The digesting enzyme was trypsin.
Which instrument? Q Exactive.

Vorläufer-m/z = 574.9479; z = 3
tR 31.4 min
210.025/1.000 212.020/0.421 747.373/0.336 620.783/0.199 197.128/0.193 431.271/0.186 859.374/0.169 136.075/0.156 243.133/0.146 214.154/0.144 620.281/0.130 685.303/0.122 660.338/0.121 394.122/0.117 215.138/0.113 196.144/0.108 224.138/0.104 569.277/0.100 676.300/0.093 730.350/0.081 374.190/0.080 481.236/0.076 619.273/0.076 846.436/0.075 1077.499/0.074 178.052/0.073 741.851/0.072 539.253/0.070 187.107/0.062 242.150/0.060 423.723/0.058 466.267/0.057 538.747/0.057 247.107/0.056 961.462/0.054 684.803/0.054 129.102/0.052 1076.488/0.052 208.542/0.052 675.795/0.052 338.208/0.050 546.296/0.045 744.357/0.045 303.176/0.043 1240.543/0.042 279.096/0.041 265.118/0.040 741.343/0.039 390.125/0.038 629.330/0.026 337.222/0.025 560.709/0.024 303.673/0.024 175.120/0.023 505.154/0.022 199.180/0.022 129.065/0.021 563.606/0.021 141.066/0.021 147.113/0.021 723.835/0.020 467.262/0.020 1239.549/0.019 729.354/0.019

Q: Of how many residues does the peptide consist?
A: 14 residues.

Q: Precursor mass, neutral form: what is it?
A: Neutral mass: 1721.822 Da; formula: (m/z − 1.00728) × 3.

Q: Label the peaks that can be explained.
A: 147.113 (y1+) | 431.271 (y3+) | 546.296 (y4+) | 660.338 (y5+) | 747.373 (y6+) | 374.190 (y6++) | 846.436 (y7+) | 423.723 (y7++) | 961.462 (y8+) | 481.236 (y8++) | 1076.488 (y9+) | 538.747 (y9++) | 1239.549 (y10+) | 620.281 (y10++) | 684.803 (y11++) | 741.343 (y12++) | 242.150 (b2+) | 129.102 (y1-H2O+) | 729.354 (y6-H2O+) | 730.350 (y6-NH3+) | 675.795 (y11-H2O++) | 676.300 (y11-NH3++) | 224.138 (b2-H2O+) | 337.222 (b3-H2O+) | 338.208 (b3-NH3+) | 466.267 (b4-H2O+) | 629.330 (b5-H2O+) | 744.357 (b6-H2O+) | 859.374 (b7-H2O+) | 214.154 (a2+) | 569.277 (p-NH3+++) | 187.107 (int VS) | 215.138 (int LE-CO) | 243.133 (int LE) | 279.096 (int YD) | 394.122 (int YDD) | 136.075 (Y immonium) | 539.253 (y9++ 13C)

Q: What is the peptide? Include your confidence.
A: QLLEYDDVSNDQRK
Est. probability: 99%

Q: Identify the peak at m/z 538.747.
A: The peak at m/z 538.747 is the ion y9++, which here means the last 9 residues (DDVSNDQRK), charge 2+.

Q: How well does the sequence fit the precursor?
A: The computed m/z is 574.9480; the error is therefore -0.1 ppm.

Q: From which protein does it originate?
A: Protein translocase subunit SecA (secA, A0A8I1B1M5, Burkholderia cepacia), residues 654 to 667; the same sequence is also encoded elsewhere (other genes: 1).

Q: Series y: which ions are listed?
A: y1, y3, y4, y5, y6, y7, y8, y9, y10, y11 and y12.